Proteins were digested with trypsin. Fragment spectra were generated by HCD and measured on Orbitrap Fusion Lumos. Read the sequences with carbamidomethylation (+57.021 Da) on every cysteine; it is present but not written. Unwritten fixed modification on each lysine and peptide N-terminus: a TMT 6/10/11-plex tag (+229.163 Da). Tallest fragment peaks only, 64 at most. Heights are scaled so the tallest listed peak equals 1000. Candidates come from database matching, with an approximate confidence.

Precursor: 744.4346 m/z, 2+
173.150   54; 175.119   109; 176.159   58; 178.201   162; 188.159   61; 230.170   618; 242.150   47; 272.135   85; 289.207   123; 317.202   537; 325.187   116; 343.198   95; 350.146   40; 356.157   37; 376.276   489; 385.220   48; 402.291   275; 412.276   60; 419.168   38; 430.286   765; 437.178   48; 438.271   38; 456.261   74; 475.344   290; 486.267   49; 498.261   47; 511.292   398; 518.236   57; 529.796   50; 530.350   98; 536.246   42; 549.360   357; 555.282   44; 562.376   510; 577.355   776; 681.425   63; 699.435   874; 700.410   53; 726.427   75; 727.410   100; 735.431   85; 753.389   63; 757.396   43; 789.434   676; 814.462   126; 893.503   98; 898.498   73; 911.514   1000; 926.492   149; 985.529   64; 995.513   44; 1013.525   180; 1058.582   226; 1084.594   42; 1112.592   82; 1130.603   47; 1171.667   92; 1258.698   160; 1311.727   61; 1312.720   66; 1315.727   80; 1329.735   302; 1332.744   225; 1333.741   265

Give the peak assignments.
911.514 -> y6; 699.435 -> y4; 577.355 -> b3; 430.286 -> b2; 789.434 -> b5; 230.170 -> tag ion; 317.202 -> b1; 562.376 -> y3; 376.276 -> y1; 549.360 -> a3; 475.344 -> y2; 402.291 -> a2; 1058.582 -> y7; 1013.525 -> b7; 926.492 -> b6; 814.462 -> y5; 289.207 -> a1; 893.503 -> y6-H2O; 1171.667 -> y8; 735.431 -> precursor-H2O^2+; 1112.592 -> b8; 456.261 -> y6^2+; 898.498 -> a6; 985.529 -> a7; 681.425 -> y4-H2O; 412.276 -> b2-H2O; 529.796 -> y7^2+; 437.178 -> int PDHS; 498.261 -> b7-H2O^2+; 995.513 -> b7-H2O; 1084.594 -> a8; 536.246 -> int PDHSV; 350.146 -> int PDH

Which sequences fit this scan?
SLFPDHSVK (99%)